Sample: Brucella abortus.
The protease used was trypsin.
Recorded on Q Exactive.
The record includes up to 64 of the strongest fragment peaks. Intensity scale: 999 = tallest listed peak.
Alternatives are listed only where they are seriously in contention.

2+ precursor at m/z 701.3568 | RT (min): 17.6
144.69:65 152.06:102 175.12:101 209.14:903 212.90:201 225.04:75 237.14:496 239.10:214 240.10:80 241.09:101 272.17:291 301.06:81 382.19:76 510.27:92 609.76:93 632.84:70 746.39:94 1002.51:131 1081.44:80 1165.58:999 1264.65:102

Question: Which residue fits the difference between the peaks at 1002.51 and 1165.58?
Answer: A gap of 163.07 fits tyrosine (Y), residue mass 163.06.

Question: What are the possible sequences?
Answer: {"HVYGAQHVTYAR": "near certain"}

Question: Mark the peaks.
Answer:
y10: 1165.58
a2: 209.14
b2: 237.14
y9: 1002.51
y11: 1264.65
y1: 175.12
y6: 746.39
y4: 510.27
b3-H2O: 382.19

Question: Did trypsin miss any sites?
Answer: The peptide contains none.

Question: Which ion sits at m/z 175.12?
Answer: The signal at m/z 175.12 is annotated y1: the last residue (R), charge 1+.